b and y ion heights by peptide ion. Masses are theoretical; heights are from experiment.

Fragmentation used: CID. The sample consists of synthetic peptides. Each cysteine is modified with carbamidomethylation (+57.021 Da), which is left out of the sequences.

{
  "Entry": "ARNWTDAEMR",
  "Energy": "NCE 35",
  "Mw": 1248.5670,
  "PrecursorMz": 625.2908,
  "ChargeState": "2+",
  "ms2": [[175.119,1,"y1"],[228.146,3,"b2"],[306.159,64,"y2"],[311.137,1,"y5^2"],[315.161,1,"b5^2"],[342.188,2,"b3"],[408.193,1,"b7^2"],[435.202,3,"y3"],[454.700,1,"y7^2"],[472.715,3,"b8^2"],[506.239,86,"y4"],[511.722,2,"y8^2"],[528.268,3,"b4"],[538.235,4,"b9^2"],[589.772,6,"y9^2"],[621.266,1,"y5"],[629.315,1,"b5"],[722.314,11,"y6"],[744.342,100,"b6"],[815.379,6,"b7"],[908.393,7,"y7"],[944.422,81,"b8"],[1022.436,15,"y8"],[1075.463,9,"b9"]]
}

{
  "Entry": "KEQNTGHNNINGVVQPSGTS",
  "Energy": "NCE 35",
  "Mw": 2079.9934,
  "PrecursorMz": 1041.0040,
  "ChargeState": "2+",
  "ms2": [[351.151,1,"y4"],[386.203,1,"b3"],[448.204,100,"y5"],[500.246,2,"b4"],[576.262,27,"y6"],[601.294,2,"b5"],[625.797,1,"b11^2"],[654.308,2,"b12^2"],[658.315,5,"b6"],[675.331,9,"y7"],[703.842,8,"b13^2"],[712.350,1,"y14^2"],[753.376,11,"b14^2"],[774.399,2,"y8"],[791.384,2,"y16^2"],[795.374,18,"b7"],[817.406,28,"b15^2"],[831.421,10,"y9"],[848.406,2,"y17^2"],[865.932,9,"b16^2"],[909.417,29,"b8"],[909.448,29,"b17^2"],[912.435,3,"y18^2"],[937.959,16,"b18^2"],[945.464,14,"y10"],[976.956,3,"y19^2"],[988.483,53,"b19^2"],[1023.460,41,"b9"]]
}

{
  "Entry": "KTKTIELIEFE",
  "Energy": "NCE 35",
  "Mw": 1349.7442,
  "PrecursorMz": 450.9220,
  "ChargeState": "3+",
  "ms2": [[148.060,9,"y1"],[230.150,1,"b2"],[295.129,12,"y2"],[351.213,1,"b6^2"],[358.245,1,"b3"],[407.755,1,"b7^2"],[424.171,1,"y3"],[459.293,1,"b4"],[464.297,4,"b8^2"],[528.819,28,"b9^2"],[537.255,1,"y4"],[572.377,1,"b5"],[602.353,100,"b10^2"],[611.832,1,"y10^2"],[650.340,1,"y5"],[701.419,1,"b6"],[779.382,1,"y6"],[814.503,1,"b7"],[892.466,1,"y7"],[927.587,1,"b8"],[993.514,1,"y8"],[1056.630,1,"b9"]]
}

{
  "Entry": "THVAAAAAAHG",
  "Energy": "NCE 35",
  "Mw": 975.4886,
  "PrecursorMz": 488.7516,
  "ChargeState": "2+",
  "ms2": [[213.098,8,"y2"],[239.114,60,"b2"],[249.127,1,"y6^2"],[276.150,1,"b6^2"],[284.135,4,"y3"],[320.164,4,"y8^2"],[338.182,56,"b3"],[347.188,1,"b8^2"],[355.172,5,"y4"],[409.219,13,"b4"],[426.210,10,"y5"],[438.228,17,"y10^2"],[451.236,26,"b10^2"],[480.257,24,"b5"],[497.247,8,"y6"],[551.294,10,"b6"],[568.284,18,"y7"],[622.331,5,"b7"],[639.321,68,"y8"],[693.368,4,"b8"],[738.389,100,"y9"],[764.405,15,"b9"]]
}

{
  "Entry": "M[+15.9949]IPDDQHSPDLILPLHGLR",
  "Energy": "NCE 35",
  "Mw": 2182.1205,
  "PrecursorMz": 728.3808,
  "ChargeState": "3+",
  "ms2": [[261.127,4,"b2"],[288.203,1,"y2"],[298.187,2,"y5^2"],[345.224,2,"y3"],[346.714,4,"y6^2"],[358.180,1,"b3"],[403.256,4,"y7^2"],[427.179,1,"b7^2"],[459.798,1,"y8^2"],[473.206,1,"b4"],[482.283,2,"y4"],[516.340,1,"y9^2"],[519.221,1,"b9^2"],[576.735,3,"b10^2"],[588.233,2,"b5"],[595.367,2,"y5"],[622.380,3,"y11^2"],[633.277,10,"b11^2"],[665.896,4,"y12^2"],[689.819,14,"b12^2"],[692.420,28,"y6"],[716.292,4,"b6"],[734.425,1,"y13^2"],[746.361,4,"b13^2"],[798.454,3,"y14^2"],[805.504,50,"y7"],[851.429,1,"b15^2"],[853.351,2,"b7"],[855.968,4,"y15^2"],[913.481,1,"y16^2"],[918.588,3,"y8"],[919.959,4,"b16^2"],[940.383,2,"b8"],[948.470,1,"b17^2"],[962.008,100,"y17^2"],[1005.012,1,"b18^2"],[1018.550,1,"y18^2"],[1031.672,1,"y9"],[1037.436,1,"b9"],[1146.699,1,"y10"],[1152.463,1,"b10"],[1243.752,1,"y11"],[1265.547,1,"b11"],[1330.784,1,"y12"],[1378.631,1,"b12"],[1467.843,1,"y13"],[1491.715,1,"b13"],[1701.852,1,"b15"]]
}

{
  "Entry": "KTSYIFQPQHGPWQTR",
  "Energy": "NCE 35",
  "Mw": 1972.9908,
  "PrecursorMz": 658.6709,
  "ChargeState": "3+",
  "ms2": [[230.150,2,"b2"],[276.167,3,"y2"],[297.168,1,"b5^2"],[317.182,1,"b3"],[344.182,1,"y5^2"],[372.693,1,"y6^2"],[404.225,1,"y3"],[434.732,1,"b7^2"],[441.222,11,"y7^2"],[480.245,1,"b4"],[483.258,1,"b8^2"],[547.287,1,"b9^2"],[553.778,26,"y9^2"],[590.305,1,"y4"],[593.329,7,"b5"],[615.817,12,"b10^2"],[617.807,2,"y10^2"],[644.328,11,"b11^2"],[687.357,11,"y5"],[691.342,17,"y11^2"],[740.398,4,"b6"],[744.379,25,"y6"],[747.884,14,"y12^2"],[785.894,2,"b13^2"],[829.415,12,"y13^2"],[849.923,1,"b14^2"],[868.456,11,"b7"],[872.931,57,"y14^2"],[881.438,13,"y7"],[900.447,1,"b15^2"],[923.455,100,"y15^2"],[965.509,1,"b8"],[1009.496,2,"y8"],[1093.568,5,"b9"],[1106.549,12,"y9"],[1230.627,1,"b10"],[1234.608,1,"y10"],[1287.648,1,"b11"],[1381.676,1,"y11"],[1570.780,1,"b13"]]
}

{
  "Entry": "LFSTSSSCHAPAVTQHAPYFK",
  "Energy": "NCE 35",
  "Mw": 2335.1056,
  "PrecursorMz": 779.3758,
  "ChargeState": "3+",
  "ms2": [[229.126,1,"y3^2"],[261.160,4,"b2"],[294.181,1,"y2"],[313.171,1,"y5^2"],[348.192,2,"b3"],[381.700,1,"y6^2"],[449.239,1,"b4"],[457.245,1,"y3"],[496.253,4,"y8^2"],[504.216,2,"b9^2"],[536.271,3,"b5"],[545.788,3,"y9^2"],[554.297,11,"y4"],[581.306,2,"y10^2"],[588.261,1,"b11^2"],[623.304,3,"b6"],[623.780,3,"b12^2"],[625.334,8,"y5"],[629.833,13,"y11^2"],[665.351,6,"y12^2"],[673.314,3,"b13^2"],[710.336,2,"b7"],[723.838,1,"b14^2"],[733.881,5,"y13^2"],[762.393,24,"y6"],[787.867,1,"b15^2"],[813.896,3,"y14^2"],[856.396,7,"b16^2"],[857.412,14,"y15^2"],[870.366,1,"b8"],[890.452,3,"y7"],[891.915,18,"b17^2"],[900.928,21,"y16^2"],[940.441,1,"b18^2"],[991.500,7,"y8"],[994.968,27,"y18^2"],[1007.425,3,"b9"],[1021.973,7,"b19^2"],[1038.484,100,"y19^2"],[1078.462,5,"b10"],[1090.568,2,"y9"],[1095.507,13,"b20^2"],[1112.018,8,"y20^2"],[1161.605,1,"y10"],[1246.552,2,"b12"],[1258.658,6,"y11"],[1329.695,2,"y12"],[1345.620,2,"b13"],[1446.668,1,"b14"],[1466.754,1,"y13"],[1574.727,1,"b15"],[1782.823,1,"b17"]]
}

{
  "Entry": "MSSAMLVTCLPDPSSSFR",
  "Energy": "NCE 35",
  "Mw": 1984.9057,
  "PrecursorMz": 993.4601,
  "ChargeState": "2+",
  "ms2": [[306.112,1,"b3"],[322.187,1,"y2"],[377.149,1,"b4"],[409.219,2,"y3"],[496.251,3,"y4"],[503.254,1,"y9^2"],[508.189,1,"b5"],[583.269,1,"y10^2"],[583.283,1,"y5"],[621.273,6,"b6"],[680.336,40,"y6"],[683.327,1,"y12^2"],[720.342,13,"b7"],[795.363,5,"y7"],[821.390,5,"b8"],[840.908,1,"y15^2"],[892.416,100,"y8"],[981.420,12,"b9"],[1005.500,28,"y9"],[1094.504,30,"b10"],[1165.531,25,"y10"],[1191.557,2,"b11"],[1266.578,64,"y11"],[1306.584,16,"b12"],[1365.647,18,"y12"],[1478.731,7,"y13"],[1490.669,2,"b14"],[1577.701,1,"b15"],[1609.771,2,"y14"],[1664.733,2,"b16"],[1680.808,1,"y15"],[1811.801,1,"b17"]]
}

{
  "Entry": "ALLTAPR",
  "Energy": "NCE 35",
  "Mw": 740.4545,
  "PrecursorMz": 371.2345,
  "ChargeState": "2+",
  "ms2": [[175.119,4,"y1"],[185.128,38,"b2"],[272.172,12,"y2"],[279.174,27,"y5^2"],[298.213,30,"b3"],[335.716,15,"y6^2"],[343.209,26,"y3"],[399.260,14,"b4"],[444.257,53,"y4"],[470.297,6,"b5"],[557.341,100,"y5"],[567.350,1,"b6"],[670.425,1,"y6"]]
}

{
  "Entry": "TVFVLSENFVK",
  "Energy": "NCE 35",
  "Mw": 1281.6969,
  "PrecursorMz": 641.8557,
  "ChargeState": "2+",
  "ms2": [[201.123,12,"b2"],[246.181,5,"y2"],[348.192,25,"b3"],[362.187,1,"y6^2"],[393.250,7,"y3"],[418.729,1,"y7^2"],[447.260,30,"b4"],[468.263,1,"y8^2"],[507.293,15,"y4"],[541.798,97,"y9^2"],[560.344,35,"b5"],[591.332,1,"y10^2"],[636.335,12,"y5"],[647.376,1,"b6"],[723.367,99,"y6"],[776.419,5,"b7"],[836.451,83,"y7"],[890.462,4,"b8"],[935.520,36,"y8"],[1037.530,9,"b9"],[1082.588,100,"y9"],[1136.599,22,"b10"],[1181.656,1,"y10"]]
}

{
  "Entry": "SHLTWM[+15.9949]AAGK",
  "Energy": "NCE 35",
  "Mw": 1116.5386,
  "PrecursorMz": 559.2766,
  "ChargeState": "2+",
  "ms2": [[204.134,5,"y2"],[225.098,67,"b2"],[247.126,1,"y5^2"],[275.171,6,"y3"],[313.158,2,"b5^2"],[338.182,44,"b3"],[340.165,3,"y6^2"],[346.208,7,"y4"],[386.676,2,"b6^2"],[422.195,3,"b7^2"],[439.230,14,"b4"],[447.231,2,"y8^2"],[457.713,8,"b8^2"],[486.224,35,"b9^2"],[493.244,10,"y5"],[515.761,20,"y9^2"],[625.309,3,"b5"],[679.323,24,"y6"],[772.345,7,"b6"],[780.371,78,"y7"],[843.382,6,"b7"],[893.455,100,"y8"],[914.419,15,"b8"],[971.440,9,"b9"],[1030.514,1,"y9"]]
}

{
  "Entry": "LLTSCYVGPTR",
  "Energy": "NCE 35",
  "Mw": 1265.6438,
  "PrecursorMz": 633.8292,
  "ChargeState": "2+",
  "ms2": [[227.175,14,"b2"],[265.158,1,"y5^2"],[276.167,2,"y2"],[328.223,9,"b3"],[373.219,26,"y3"],[415.255,2,"b4"],[426.705,7,"y7^2"],[430.241,100,"y4"],[520.745,46,"y9^2"],[529.309,28,"y5"],[577.287,10,"y10^2"],[692.373,24,"y6"],[738.349,7,"b6"],[837.417,32,"b7"],[852.403,23,"y7"],[894.439,14,"b8"],[939.435,33,"y8"],[991.492,1,"b9"],[1040.483,74,"y9"],[1092.539,4,"b10"],[1153.567,1,"y10"]]
}

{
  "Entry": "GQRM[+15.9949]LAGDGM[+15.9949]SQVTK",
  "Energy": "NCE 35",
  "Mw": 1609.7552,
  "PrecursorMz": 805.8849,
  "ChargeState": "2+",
  "ms2": [[248.160,5,"y2"],[342.188,5,"b3"],[347.229,4,"y3"],[383.692,1,"y7^2"],[423.200,1,"b8^2"],[441.205,1,"y8^2"],[451.711,1,"b9^2"],[469.716,1,"y9^2"],[475.287,2,"y4"],[489.224,2,"b4"],[562.320,5,"y5"],[568.745,2,"b11^2"],[602.308,6,"b5"],[632.774,3,"b12^2"],[673.345,17,"b6"],[682.308,7,"b13^2"],[713.345,7,"y13^2"],[730.366,2,"b7"],[766.376,100,"y7"],[777.374,4,"y14^2"],[845.393,81,"b8"],[881.403,2,"y8"],[902.415,2,"b9"],[938.425,11,"y9"],[1009.462,5,"y10"],[1049.450,4,"b10"],[1122.546,3,"y11"],[1136.482,3,"b11"],[1264.541,8,"b12"],[1269.581,4,"y12"],[1363.609,15,"b13"],[1464.657,4,"b14"]]
}

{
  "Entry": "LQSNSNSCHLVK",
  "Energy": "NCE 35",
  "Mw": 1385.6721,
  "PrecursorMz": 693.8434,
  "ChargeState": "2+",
  "ms2": [[242.150,20,"b2"],[246.181,7,"y2"],[329.182,8,"b3"],[359.265,10,"y3"],[372.197,1,"y6^2"],[429.219,1,"y7^2"],[443.225,5,"b4"],[472.735,2,"y8^2"],[496.324,12,"y4"],[514.714,1,"b9^2"],[530.257,11,"b5"],[571.256,8,"b10^2"],[573.272,86,"y10^2"],[620.791,16,"b11^2"],[637.301,18,"y11^2"],[644.300,16,"b6"],[656.355,15,"y5"],[731.332,2,"b7"],[743.387,18,"y6"],[857.430,18,"y7"],[891.362,1,"b8"],[944.462,27,"y8"],[1028.421,10,"b9"],[1058.505,26,"y9"],[1141.505,21,"b10"],[1145.537,100,"y10"],[1240.574,38,"b11"],[1273.595,1,"y11"]]
}